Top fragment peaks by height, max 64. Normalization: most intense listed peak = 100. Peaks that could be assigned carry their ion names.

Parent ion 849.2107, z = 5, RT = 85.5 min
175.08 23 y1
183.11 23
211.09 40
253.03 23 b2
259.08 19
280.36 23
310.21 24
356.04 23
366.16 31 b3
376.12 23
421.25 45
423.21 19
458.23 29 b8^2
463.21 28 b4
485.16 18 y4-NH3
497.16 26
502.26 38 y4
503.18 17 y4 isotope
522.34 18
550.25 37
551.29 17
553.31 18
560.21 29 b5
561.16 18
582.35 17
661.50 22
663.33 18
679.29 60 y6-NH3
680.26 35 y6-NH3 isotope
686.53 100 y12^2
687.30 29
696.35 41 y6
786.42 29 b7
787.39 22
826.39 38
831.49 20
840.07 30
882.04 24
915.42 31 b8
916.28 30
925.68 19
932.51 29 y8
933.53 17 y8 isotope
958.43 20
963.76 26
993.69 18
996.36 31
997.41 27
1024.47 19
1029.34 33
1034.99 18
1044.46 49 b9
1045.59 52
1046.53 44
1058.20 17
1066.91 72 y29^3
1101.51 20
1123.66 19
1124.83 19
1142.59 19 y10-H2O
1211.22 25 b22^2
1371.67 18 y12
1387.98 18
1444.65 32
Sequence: DHLPPPEEEPLVLMCGPPPMIQYACLPNLDHVGHPTER - 0.99
Mods: none
Precursor mass error: -0.8 ppm
Share of listed intensity explained: 42%
Bond coverage: 13 of 37
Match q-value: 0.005
Protein: NADH-cytochrome b5 reductase 3 (CYB5R3, P00387)
Location: 260-297
Taxon: Homo sapiens

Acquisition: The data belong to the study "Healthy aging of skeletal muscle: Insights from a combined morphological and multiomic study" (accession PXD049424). Sample source (organism): Homo sapiens. Experimental condition: material: skeletal muscle biopsy; clinical group: healthy (no neuromuscular disorder); extract: whole tissue protein lysate, tryptic digest. enzyme=trypsin. Fragmentation: HCD; instrument: Orbitrap Fusion Lumos. Expect fragment mass errors of up to 0.5 m/z.